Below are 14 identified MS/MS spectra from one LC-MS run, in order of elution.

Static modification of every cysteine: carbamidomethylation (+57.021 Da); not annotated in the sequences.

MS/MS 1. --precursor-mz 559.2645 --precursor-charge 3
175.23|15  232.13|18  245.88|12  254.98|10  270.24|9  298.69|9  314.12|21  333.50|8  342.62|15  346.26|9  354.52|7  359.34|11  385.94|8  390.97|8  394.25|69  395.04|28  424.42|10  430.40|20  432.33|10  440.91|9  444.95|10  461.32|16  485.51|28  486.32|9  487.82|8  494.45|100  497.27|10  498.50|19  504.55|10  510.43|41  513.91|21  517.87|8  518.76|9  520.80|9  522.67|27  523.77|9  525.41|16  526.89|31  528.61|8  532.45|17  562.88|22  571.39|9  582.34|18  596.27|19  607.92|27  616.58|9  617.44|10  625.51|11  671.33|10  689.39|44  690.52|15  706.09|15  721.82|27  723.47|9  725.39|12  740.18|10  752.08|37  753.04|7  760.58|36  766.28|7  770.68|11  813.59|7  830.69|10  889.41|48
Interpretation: SSGGREDAESSGPQRR - 90%
Modifications: none
Molecular formula: C63H106N26O28
Calculated monoisotopic mass: 1674.7670 Da
Intensity explained: 30%
Source protein: Jupiter microtubule associated homolog 1 (JPT1, Q3T0T5)
Position in protein: 70-85
Organism: Bos taurus
Peak identities: y1 at 175.23; y7^2+ at 394.25; y9^2+ at 494.45; y11^2+ at 616.58; b3 at 232.13; b7 at 689.39; b9 at 889.41; b11^2+ at 532.45; b7-H2O at 671.33; b7 M+1 at 690.52

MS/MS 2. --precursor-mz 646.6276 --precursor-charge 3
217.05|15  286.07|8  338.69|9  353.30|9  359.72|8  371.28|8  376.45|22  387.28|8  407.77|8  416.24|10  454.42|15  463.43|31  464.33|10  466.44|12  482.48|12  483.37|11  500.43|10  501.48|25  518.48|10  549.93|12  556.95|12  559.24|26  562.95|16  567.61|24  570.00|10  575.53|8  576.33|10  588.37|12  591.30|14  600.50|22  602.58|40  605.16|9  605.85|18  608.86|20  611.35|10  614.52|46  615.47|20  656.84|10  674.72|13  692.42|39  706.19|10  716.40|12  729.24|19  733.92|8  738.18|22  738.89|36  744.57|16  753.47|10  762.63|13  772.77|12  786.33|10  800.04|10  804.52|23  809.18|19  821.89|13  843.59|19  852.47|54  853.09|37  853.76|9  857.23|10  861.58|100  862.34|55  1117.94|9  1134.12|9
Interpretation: SESEGKDAPSEETQSTQK - 90%
Modifications: none
Molecular formula: C76H124N22O37
Calculated monoisotopic mass: 1936.8498 Da
Intensity explained: 24%
Source protein: Ankyrin 2 (ANK2, A0AAA9T728)
Position in protein: 1722-1739
Organism: Bos taurus
Peak identities: y3 at 376.45; y4 at 463.43; y5 at 591.30; y6 at 692.42; y14^2+ at 753.47; y16^2+ at 861.58; b8 at 804.52; b13^2+ at 674.72; b6-H2O at 600.50; y4 M+1 at 464.33

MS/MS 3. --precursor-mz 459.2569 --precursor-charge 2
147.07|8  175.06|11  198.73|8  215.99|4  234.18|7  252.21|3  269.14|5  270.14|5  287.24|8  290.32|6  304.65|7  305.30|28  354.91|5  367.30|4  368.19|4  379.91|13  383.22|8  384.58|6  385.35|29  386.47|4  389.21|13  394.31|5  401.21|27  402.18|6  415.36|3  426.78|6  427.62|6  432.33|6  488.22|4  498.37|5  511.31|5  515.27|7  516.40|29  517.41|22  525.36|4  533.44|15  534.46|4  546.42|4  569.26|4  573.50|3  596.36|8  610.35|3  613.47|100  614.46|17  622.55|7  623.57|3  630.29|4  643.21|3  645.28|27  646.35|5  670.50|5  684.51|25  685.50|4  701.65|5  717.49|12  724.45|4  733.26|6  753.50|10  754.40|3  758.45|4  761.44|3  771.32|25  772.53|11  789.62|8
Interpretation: RLDLDASK - 99%
Modifications: none
Molecular formula: C38H68N12O14
Calculated monoisotopic mass: 916.4978 Da
Intensity explained: 47%
Source protein: Endophilin-B2 (SH3GLB2, Q08DK5)
Position in protein: 166-173
Organism: Bos taurus
Peak identities: y2 at 234.18; y3 at 305.30; y5 at 533.44; y7 at 761.44; b3 at 385.35; b4 at 498.37; b5 at 613.47; b6 at 684.51; y3-H2O at 287.24; y5-NH3 at 516.40; b2-H2O at 252.21; b3-H2O at 367.30; b5-NH3 at 596.36; b7-H2O at 753.50; b3 M+1 at 386.47; y5 M+1 at 534.46; b5 M+1 at 614.46; b6 M+1 at 685.50

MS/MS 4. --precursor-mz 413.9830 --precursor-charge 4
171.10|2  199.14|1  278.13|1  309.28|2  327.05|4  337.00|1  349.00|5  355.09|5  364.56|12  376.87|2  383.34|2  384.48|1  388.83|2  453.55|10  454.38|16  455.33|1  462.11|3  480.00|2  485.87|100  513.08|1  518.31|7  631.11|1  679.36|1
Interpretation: ANVNSTITVTMKVFK - 90%
Modifications: none
Molecular formula: C73H125N19O22S
Calculated monoisotopic mass: 1651.8967 Da
Intensity explained: 55%
Source protein: Dedicator of cytokinesis 11 (DOCK11, A0AAA9SFY1)
Position in protein: 175-189
Organism: Bos taurus
Peak identities: b5 at 485.87

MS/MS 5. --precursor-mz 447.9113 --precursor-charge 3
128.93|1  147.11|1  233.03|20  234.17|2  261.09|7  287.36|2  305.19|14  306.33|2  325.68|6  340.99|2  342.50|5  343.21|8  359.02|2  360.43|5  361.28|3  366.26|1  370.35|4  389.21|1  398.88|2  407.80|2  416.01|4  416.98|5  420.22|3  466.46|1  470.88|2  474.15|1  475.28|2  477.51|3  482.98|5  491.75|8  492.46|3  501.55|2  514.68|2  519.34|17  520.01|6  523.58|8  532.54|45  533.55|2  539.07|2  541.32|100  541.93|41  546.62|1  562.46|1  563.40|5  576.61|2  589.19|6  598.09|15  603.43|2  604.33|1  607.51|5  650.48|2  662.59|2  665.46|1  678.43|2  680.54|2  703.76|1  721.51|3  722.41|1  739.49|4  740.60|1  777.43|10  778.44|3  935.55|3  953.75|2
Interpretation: FIVDKYRDGTK - 99%
Modifications: none
Molecular formula: C61H96N16O18
Calculated monoisotopic mass: 1340.7089 Da
Intensity explained: 58%
Source protein: 2',3'-cyclic-nucleotide 3'-phosphodiesterase (CNP, P06623)
Position in protein: 49-59
Organism: Bos taurus
Peak identities: y3 at 305.19; y4 at 420.22; y6 at 739.49; y6^2+ at 370.35; y8^2+ at 491.75; y9^2+ at 541.32; y10^2+ at 598.09; b2 at 261.09; b3 at 360.43; b5 at 603.43; b8^2+ at 519.34; y9-H2O^2+ at 532.54; a2 at 233.03; b5 M+1 at 604.33; y6 M+1 at 740.60

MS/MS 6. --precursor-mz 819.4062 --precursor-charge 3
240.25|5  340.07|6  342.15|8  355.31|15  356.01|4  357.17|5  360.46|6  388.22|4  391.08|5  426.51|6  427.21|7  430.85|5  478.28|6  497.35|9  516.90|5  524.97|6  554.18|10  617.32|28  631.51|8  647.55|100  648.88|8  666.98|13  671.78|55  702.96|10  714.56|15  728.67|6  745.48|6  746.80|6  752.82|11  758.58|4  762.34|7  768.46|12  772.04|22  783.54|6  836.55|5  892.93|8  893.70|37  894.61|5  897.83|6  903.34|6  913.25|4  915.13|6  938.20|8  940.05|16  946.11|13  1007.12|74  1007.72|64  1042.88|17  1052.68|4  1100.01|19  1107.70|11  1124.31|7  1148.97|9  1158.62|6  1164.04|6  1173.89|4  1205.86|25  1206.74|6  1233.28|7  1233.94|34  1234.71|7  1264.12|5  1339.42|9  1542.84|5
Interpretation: QEDAPMIEPLVPEETKQTSGEK - 90%
Modifications: none
Molecular formula: C104H170N26O40S
Calculated monoisotopic mass: 2455.1788 Da
Intensity explained: 32%
Source protein: Protein 4.1 (EPB41L3, E1B7S3)
Position in protein: 773-794
Organism: Bos taurus
Peak identities: y11^2+ at 617.32; y12^2+ at 666.98; y14 at 1542.84; y14^2+ at 772.04; y15^2+ at 836.55; y16^2+ at 892.93; y18^2+ at 1007.12; y18^3+ at 671.78; y19^2+ at 1042.88; y20^2+ at 1100.01; b10 at 1124.31; y13-H2O^2+ at 714.56; b3-NH3 at 356.01; b4-NH3 at 427.21

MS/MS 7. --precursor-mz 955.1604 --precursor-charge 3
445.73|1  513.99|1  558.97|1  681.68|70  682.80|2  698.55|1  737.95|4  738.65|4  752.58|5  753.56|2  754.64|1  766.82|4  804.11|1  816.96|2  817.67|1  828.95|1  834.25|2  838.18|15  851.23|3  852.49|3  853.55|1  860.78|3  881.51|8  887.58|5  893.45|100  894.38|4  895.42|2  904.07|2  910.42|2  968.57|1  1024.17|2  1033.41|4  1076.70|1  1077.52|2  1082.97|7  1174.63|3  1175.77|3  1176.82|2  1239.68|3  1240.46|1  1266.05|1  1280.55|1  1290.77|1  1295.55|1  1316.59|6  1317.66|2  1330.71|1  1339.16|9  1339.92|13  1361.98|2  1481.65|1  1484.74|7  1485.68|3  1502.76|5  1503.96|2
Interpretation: SVPSETVVEESSTGLPPVTDENHIIVK - 90%
Modifications: none
Molecular formula: C124H203N31O46
Calculated monoisotopic mass: 2862.4498 Da
Intensity explained: 64%
Source protein: Microtubule-associated protein (MAP2, F1MEW3)
Position in protein: 1001-1027
Organism: Bos taurus
Peak identities: y7 at 852.49; y12^2+ at 681.68; y13^2+ at 737.95; y14^2+ at 766.82; y17^2+ at 904.07; y19^2+ at 1033.41; y25^2+ at 1339.16; y25^3+ at 893.45; b15 at 1502.76; b15-H2O at 1484.74; y7 M+1 at 853.55; b15-H2O M+1 at 1485.68; b15 M+1 at 1503.96

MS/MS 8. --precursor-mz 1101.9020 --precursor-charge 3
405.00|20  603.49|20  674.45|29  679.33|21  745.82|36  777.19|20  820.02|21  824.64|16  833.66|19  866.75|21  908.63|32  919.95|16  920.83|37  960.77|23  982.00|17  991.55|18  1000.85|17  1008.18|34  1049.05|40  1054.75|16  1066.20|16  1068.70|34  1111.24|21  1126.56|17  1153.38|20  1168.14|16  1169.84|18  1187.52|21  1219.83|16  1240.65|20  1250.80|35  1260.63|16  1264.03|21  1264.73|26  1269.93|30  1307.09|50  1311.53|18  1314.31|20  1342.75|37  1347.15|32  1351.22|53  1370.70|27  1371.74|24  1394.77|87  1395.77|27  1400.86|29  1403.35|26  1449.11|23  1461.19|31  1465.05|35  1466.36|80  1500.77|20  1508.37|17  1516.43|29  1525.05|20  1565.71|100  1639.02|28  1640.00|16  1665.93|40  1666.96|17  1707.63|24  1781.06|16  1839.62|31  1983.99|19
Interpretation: TVAIPSGENQINQISLNPTGTFLYAASGNAVR - 90%
Modifications: none
Molecular formula: C144H231N41O48
Calculated monoisotopic mass: 3302.6895 Da
Intensity explained: 39%
Source protein: Kinesin-like protein KIF21A (KIF21A, A0AAA9S5G5)
Position in protein: 1443-1474
Organism: Bos taurus
Peak identities: y6 at 603.49; y7 at 674.45; y8 at 745.82; y9 at 908.63; y12 at 1269.93; y15 at 1525.05; y16 at 1639.02; y16^2+ at 820.02; y18^2+ at 919.95; b15^2+ at 777.19; b16 at 1665.93; b16^2+ at 833.66; b21^2+ at 1068.70; b26^2+ at 1351.22; b27^2+ at 1394.77; b31^2+ at 1565.71; b16-H2O^2+ at 824.64; b25-H2O^2+ at 1307.09; y16 M+1 at 1640.00; b16 M+1 at 1666.96

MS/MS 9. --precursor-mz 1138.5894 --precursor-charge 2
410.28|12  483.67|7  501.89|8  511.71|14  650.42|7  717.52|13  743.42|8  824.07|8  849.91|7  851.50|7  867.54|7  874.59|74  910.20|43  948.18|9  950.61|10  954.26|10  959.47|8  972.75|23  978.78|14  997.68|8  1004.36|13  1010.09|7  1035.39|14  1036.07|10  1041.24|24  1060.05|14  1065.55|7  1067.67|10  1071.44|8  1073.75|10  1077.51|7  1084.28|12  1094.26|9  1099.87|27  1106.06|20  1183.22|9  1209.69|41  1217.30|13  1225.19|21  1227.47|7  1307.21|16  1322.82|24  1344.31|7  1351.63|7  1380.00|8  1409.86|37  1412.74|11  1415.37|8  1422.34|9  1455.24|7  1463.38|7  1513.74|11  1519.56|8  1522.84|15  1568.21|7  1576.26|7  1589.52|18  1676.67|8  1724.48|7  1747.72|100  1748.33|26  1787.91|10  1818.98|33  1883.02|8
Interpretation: ATDAVAPQLSLANCFEVLSAAK - 90%
Modifications: only the fixed ones
Molecular formula: C99H162N26O33S
Calculated monoisotopic mass: 2275.1518 Da
Intensity explained: 46%
Source protein: Kelch repeat and BTB domain containing 11 (KBTBD11, E1BF13)
Position in protein: 236-257
Organism: Bos taurus
Peak identities: y7 at 717.52; y11 at 1209.69; y12 at 1322.82; y13 at 1409.86; y14 at 1522.84; y16 at 1747.72; y16^2+ at 874.59; y17 at 1818.98; y17^2+ at 910.20; y18^2+ at 959.47; b9 at 867.54; b11 at 1067.67; b14 at 1412.74; b17 at 1787.91; y18-H2O^2+ at 950.61; y21-H2O^2+ at 1094.26; b18-H2O at 1883.02

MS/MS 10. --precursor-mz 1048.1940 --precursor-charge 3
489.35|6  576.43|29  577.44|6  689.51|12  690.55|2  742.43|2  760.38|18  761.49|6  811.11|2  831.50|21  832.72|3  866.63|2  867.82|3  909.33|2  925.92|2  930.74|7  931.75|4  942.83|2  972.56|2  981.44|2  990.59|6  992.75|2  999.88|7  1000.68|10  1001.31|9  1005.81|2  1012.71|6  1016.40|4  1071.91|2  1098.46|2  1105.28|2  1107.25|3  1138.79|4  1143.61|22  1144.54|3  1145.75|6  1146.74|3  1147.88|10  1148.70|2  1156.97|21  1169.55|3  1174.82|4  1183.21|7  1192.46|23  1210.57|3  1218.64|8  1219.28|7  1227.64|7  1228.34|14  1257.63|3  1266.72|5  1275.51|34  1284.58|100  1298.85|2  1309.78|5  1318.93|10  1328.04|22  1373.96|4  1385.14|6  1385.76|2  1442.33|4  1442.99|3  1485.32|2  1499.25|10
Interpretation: RSYSSSSGSLMPSLESLDLSQVAAISNDLK - 90%
Modifications: none
Molecular formula: C132H220N36O50S
Calculated monoisotopic mass: 3141.5500 Da
Intensity explained: 76%
Source protein: Neurofilament light polypeptide (NEFL, P02548)
Position in protein: 55-84
Organism: Bos taurus
Peak identities: y4 at 489.35; y5 at 576.43; y6 at 689.51; y7 at 760.38; y8 at 831.50; y9 at 930.74; y11 at 1145.75; y13 at 1373.96; y19^2+ at 1000.68; b10 at 1012.71; b11 at 1143.61; b21^2+ at 1107.25; b22^2+ at 1156.97; b23^2+ at 1192.46; b24^2+ at 1227.64; b25^2+ at 1284.58; b26^2+ at 1328.04; b28^2+ at 1442.33; y7-H2O at 742.43; b13-H2O at 1309.78; b22-H2O^2+ at 1147.88; b24-H2O^2+ at 1218.64; b25-H2O^2+ at 1275.51; b26-H2O^2+ at 1318.93; y5 M+1 at 577.44; y6 M+1 at 690.55; y7 M+1 at 761.49; y9 M+1 at 931.75; b11 M+1 at 1144.54; y11 M+1 at 1146.74

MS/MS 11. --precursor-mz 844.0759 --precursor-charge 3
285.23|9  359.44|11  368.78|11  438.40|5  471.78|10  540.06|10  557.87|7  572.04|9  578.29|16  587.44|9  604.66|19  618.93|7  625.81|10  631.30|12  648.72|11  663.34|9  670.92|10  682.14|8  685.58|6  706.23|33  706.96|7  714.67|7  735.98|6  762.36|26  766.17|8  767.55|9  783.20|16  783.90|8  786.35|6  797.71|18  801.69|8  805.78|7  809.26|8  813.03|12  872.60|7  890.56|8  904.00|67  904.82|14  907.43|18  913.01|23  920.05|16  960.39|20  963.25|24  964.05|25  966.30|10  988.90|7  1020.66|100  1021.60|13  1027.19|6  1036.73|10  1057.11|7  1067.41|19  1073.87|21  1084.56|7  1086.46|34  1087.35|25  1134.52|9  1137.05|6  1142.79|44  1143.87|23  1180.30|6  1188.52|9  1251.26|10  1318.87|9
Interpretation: QFDSPMPSPFQGGSFTLPFDISK - 90%
Modifications: none
Molecular formula: C117H168N26O35S
Calculated monoisotopic mass: 2529.1886 Da
Intensity explained: 18%
Source protein: Microtubule-associated protein (MAP2, F1MEW3)
Position in protein: 473-495
Organism: Bos taurus
Peak identities: y9 at 1067.41; y19^2+ at 1027.19; b10 at 1134.52; b15^2+ at 805.78; y12-H2O^2+ at 625.81; y6 or b6 at 706.23; b17-H2O^2+ or y17-H2O^2+ at 904.00; y17^2+ or b17^2+ at 913.01

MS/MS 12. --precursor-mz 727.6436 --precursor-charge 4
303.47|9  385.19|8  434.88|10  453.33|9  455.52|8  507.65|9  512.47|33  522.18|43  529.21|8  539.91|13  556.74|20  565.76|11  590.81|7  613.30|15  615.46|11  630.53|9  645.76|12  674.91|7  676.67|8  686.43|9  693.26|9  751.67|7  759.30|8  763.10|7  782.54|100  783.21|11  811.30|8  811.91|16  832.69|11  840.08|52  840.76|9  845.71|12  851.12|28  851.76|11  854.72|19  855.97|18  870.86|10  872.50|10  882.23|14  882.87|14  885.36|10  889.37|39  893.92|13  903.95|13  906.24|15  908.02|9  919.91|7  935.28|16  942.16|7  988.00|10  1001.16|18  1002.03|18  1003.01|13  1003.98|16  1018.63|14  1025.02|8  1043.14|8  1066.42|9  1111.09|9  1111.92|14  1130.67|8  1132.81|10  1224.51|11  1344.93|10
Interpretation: IIGFGSALLEEVDPNPANFVGAGIIHTR - 90%
Modifications: none
Molecular formula: C132H207N35O39
Calculated monoisotopic mass: 2906.5290 Da
Intensity explained: 30%
Source protein: AP-2 complex subunit alpha-2 (AP2A2, Q0VCK5)
Position in protein: 869-896
Organism: Bos taurus
Peak identities: y15^2+ at 782.54; y15^3+ at 522.18; y16^2+ at 840.08; y17^2+ at 889.37; y19^2+ at 1018.63; b8 at 759.30; b9 at 872.50; b11 at 1130.67; b18^2+ at 919.91

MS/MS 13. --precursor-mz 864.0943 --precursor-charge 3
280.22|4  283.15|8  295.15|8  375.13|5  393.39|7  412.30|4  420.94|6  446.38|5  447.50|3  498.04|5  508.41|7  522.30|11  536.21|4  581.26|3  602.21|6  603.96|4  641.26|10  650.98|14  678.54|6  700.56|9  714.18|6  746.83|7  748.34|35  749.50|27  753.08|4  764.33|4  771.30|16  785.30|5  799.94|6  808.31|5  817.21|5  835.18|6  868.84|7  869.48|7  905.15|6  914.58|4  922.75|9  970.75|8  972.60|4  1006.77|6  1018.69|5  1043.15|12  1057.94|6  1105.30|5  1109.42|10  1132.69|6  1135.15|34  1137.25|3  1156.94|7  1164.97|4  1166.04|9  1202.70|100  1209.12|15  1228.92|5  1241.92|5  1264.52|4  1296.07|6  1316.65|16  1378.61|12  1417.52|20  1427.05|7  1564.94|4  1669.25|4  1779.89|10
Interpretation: LSLEAEGAGEGAAAAGAELSALEEAFR - 90%
Modifications: none
Molecular formula: C110H176N30O42
Calculated monoisotopic mass: 2589.2558 Da
Intensity explained: 24%
Source protein: Tubulin polymerization-promoting protein (TPPP, Q27957)
Position in protein: 29-55
Organism: Bos taurus
Peak identities: y3 at 393.39; y4 at 522.30; y6 at 764.33; y8 at 922.75; b7 at 700.56; b8 at 771.30; b16^2+ at 678.54; b17^2+ at 714.18; b19^2+ at 835.18; b22^2+ at 970.75; b25^2+ at 1135.15; y9-NH3 at 1018.69; b15-H2O^2+ at 641.26; b20-H2O^2+ at 869.48; b21-H2O^2+ at 905.15

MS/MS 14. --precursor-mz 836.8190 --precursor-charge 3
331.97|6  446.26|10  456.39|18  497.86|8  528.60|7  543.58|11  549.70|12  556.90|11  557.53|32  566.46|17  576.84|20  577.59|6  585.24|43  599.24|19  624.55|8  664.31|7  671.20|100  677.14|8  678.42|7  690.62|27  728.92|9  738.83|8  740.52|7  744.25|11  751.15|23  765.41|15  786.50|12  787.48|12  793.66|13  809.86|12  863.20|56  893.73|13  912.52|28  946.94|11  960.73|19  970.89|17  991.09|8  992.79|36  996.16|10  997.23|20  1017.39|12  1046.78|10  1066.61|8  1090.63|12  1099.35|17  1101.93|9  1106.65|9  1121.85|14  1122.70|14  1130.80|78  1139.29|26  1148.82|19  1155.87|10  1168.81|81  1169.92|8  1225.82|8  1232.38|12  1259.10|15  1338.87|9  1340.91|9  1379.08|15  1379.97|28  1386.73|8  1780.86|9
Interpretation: ALGTALGRPAFIPLPSAVVQAVFGR - 90%
Modifications: none
Molecular formula: C117H190N32O29
Calculated monoisotopic mass: 2507.4376 Da
Intensity explained: 34%
Source protein: Epimerase family protein SDR39U1 (SDR39U1, Q17QH8)
Position in protein: 232-256
Organism: Bos taurus
Peak identities: y11 at 1130.80; y13 at 1340.91; y13^2+ at 671.20; b8 at 740.52; b11^2+ at 528.60; b12 at 1168.81; b12^2+ at 585.24; b14 at 1379.08; b15^2+ at 738.83; b23^2+ at 1139.29; y12-H2O at 1225.82; b13-H2O^2+ at 624.55; b12 M+1 at 1169.92

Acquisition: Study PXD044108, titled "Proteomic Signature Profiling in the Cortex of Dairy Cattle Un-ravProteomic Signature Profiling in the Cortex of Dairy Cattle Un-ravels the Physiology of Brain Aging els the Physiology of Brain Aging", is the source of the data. The analysed material came from Bos taurus. Sample conditions: material: brain cortex; health: healthy; treatment: aged (16-24 years). The proteins underwent trypsin digestion. How were the spectra acquired? On LTQ Orbitrap, using CID. The fragment scans are low resolution (about ±0.5 m/z).